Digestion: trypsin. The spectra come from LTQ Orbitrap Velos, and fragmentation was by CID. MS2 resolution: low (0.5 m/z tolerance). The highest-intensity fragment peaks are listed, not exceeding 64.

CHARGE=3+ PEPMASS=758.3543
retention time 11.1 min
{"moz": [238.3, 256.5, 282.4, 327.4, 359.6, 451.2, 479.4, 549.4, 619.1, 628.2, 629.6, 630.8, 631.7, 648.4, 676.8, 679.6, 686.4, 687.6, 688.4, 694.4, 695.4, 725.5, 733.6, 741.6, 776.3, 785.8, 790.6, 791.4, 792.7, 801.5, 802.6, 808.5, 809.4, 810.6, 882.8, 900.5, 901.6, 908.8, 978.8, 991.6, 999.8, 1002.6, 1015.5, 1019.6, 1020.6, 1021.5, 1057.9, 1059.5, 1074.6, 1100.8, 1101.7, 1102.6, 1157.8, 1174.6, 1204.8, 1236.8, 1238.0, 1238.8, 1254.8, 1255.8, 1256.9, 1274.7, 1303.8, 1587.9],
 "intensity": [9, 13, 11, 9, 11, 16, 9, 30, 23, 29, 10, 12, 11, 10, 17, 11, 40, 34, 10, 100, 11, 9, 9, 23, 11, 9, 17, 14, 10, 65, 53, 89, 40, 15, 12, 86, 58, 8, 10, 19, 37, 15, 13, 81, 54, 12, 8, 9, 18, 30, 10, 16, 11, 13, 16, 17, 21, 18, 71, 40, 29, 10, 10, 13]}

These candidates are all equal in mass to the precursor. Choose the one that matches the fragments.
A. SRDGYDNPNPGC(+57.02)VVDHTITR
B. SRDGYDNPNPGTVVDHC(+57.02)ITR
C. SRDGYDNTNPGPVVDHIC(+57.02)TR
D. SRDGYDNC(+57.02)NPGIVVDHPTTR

SRDGYDNPNPGTVVDHC(+57.02)ITR (B). Match counts for b and y ions: 12 for A, 20 for B, 15 for C and 10 for D.

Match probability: 99%
Peak identities:
549.4 y(4)
686.4 y(5)
801.5 y(6)
900.5 y(7)
1100.8 y(9)
1157.8 y(10)
1254.8 y(11)
628.2 y(11)²⁺
733.6 y(13)²⁺
790.6 y(14)²⁺
1015.5 y(18)²⁺
694.4 b(6)
808.5 b(7)
1019.6 b(9)
1274.7 b(12)
1587.9 b(15)
1236.8 y(11)-H2O
619.1 y(11)-H2O²⁺
999.8 b(18)²⁺ or y(8)
695.4 b(6)+i
809.4 b(7)+i
901.6 y(7)+i
1020.6 b(9)+i
1101.7 y(9)+i
1255.8 y(11)+i